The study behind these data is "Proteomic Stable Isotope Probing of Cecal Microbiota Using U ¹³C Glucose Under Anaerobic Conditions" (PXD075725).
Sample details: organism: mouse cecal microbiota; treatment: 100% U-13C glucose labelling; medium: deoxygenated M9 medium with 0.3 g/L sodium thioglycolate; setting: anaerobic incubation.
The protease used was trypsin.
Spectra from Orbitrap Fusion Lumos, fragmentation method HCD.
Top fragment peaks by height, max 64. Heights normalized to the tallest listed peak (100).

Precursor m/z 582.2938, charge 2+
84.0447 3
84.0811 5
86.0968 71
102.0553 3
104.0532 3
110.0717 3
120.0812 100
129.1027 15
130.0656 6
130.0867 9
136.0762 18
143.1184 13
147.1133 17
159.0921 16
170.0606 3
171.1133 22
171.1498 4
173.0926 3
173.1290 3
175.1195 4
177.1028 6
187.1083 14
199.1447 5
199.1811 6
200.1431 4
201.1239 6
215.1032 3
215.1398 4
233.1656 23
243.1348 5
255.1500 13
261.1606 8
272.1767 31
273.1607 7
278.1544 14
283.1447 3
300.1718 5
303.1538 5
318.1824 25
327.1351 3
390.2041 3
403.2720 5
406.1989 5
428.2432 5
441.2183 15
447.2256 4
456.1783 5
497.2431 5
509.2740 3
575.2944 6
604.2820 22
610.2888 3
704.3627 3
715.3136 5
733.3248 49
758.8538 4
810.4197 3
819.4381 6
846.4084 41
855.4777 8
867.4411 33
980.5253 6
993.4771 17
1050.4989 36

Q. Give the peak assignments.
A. 84.0447 -> immonium E-H2O | 84.0811 -> immonium K-NH3 | 86.0968 -> immonium L/I | 102.0553 -> immonium E | 104.0532 -> immonium M | 120.0812 -> immonium F | 129.1027 -> y1-H2O | 130.0867 -> y1-NH3 | 136.0762 -> immonium Y | 143.1184 -> a2 | 147.1133 -> y1 | 171.1133 -> b2 | 215.1398 -> internal-LE-CO | 233.1656 -> internal-FL-CO | 243.1348 -> internal-LE | 261.1606 -> internal-FL | 278.1544 -> y2 | 300.1718 -> b3-H2O | 318.1824 -> b3 | 327.1351 -> internal-YY | 390.2041 -> internal-FLE | 406.1989 -> internal-LEY | 441.2183 -> y3 | 447.2256 -> internal-GFLE | 456.1783 -> internal-EYY | 497.2431 -> y7++ | 604.2820 -> y4 | 715.3136 -> y5-H2O | 733.3248 -> y5 | 846.4084 -> y6 | 993.4771 -> y7 | 1050.4989 -> y8

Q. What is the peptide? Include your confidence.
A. LGFLEYYMK
How sure: firm
Other possibilities: none

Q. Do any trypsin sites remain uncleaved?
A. There are none.